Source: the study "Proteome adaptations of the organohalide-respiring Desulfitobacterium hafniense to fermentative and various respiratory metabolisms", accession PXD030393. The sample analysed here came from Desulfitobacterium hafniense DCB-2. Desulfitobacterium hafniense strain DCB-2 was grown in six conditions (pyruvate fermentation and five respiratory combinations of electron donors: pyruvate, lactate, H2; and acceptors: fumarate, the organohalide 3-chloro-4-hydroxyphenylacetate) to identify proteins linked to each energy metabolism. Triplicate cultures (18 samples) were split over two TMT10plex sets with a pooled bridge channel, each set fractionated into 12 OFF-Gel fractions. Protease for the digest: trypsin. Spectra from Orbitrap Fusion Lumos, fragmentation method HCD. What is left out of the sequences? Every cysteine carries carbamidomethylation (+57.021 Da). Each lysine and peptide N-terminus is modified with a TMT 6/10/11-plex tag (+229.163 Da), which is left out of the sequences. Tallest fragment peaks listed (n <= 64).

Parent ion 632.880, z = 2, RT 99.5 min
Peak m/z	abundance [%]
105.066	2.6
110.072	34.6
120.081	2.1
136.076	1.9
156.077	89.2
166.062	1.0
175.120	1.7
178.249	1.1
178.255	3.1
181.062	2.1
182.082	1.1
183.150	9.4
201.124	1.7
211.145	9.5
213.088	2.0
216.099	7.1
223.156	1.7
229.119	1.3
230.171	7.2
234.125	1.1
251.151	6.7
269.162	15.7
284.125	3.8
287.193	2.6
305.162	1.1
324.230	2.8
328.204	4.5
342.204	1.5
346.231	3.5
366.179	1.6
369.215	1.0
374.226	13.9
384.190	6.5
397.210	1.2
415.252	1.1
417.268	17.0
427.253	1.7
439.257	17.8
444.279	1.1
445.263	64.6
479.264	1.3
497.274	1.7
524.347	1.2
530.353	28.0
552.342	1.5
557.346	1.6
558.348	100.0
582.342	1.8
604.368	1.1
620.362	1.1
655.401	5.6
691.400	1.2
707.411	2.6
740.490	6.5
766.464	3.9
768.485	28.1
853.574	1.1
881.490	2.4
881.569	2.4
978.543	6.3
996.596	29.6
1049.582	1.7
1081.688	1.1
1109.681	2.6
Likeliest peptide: GSAIPLIDLH (very strong, 99%)
Modifications: only the fixed ones; Formula: C55[13C]4H98N13[15N]O16; Theoretical neutral mass: 1263.7390 Da; Share of listed intensity explained: 89%; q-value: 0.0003; Specificity: one end was not made by the enzyme; Residues the ladder does not order: none
Peak labels: immonium H 110.072, y1 156.077, IP-28 internal 183.150, ID-28 internal 201.124, IP internal 211.145, ID internal 229.119, intact tag 230.171, y2-18 251.151, y2 269.162, b1 287.193, IPL internal 324.230, LID internal 342.204, a2 346.231, y3-18 366.179, SAIP internal 369.215, b2 374.226, y3 384.190, a3 417.268, b3-18 427.253, PLID internal 439.257, b3 445.263, y4-18 479.264, y4 497.274, a4 530.353, PLIDL internal 552.342, b4 558.348, b5 655.401, y6 707.411, a6 740.490, b6 768.485, a7 853.574, b7 881.569, b8 996.596, a9 1081.688, b9 1109.681